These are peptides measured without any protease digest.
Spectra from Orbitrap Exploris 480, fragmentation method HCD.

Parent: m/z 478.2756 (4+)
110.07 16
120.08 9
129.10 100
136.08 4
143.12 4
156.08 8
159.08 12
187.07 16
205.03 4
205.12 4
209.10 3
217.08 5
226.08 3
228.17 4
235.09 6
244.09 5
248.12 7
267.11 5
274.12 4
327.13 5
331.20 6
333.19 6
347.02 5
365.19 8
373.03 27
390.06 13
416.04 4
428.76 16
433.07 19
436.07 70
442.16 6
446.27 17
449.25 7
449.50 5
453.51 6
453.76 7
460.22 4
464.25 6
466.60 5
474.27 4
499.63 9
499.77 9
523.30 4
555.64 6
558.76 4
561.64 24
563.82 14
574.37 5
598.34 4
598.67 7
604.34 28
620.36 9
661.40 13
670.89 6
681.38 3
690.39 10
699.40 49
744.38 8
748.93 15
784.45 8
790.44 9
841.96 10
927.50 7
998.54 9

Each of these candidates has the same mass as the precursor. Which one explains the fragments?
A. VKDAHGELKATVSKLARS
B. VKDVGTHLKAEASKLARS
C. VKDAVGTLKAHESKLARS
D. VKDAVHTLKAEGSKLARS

VKDAVGTLKAHESKLARS, choice C.

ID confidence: very high
Ions assigned: 110.07 -> immonium H | 159.08 -> int(GT) | 187.07 -> int(DA) | 209.10 -> int(AH) | 217.08 -> int(ES) | 228.17 -> b2 | 267.11 -> int(HE) | 331.20 -> y6++ | 333.19 -> y3 | 446.27 -> y4 | 453.51 -> y17++++ | 453.76 -> y17++++ iso1 | 464.25 -> y8++ | 466.60 -> y13+++ | 499.63 -> y14+++ | 499.77 -> y9++ | 523.30 -> y15+++ | 561.64 -> y16+++ | 563.82 -> y10++ | 574.37 -> y5 | 604.34 -> y17+++ | 620.36 -> y11++ | 661.40 -> y6 | 670.89 -> y12++ | 690.39 -> y13-H2O++ | 699.40 -> y13++ | 748.93 -> y14++ | 784.45 -> b8 | 790.44 -> y7 | 841.96 -> y16++ | 927.50 -> y8 | 998.54 -> y9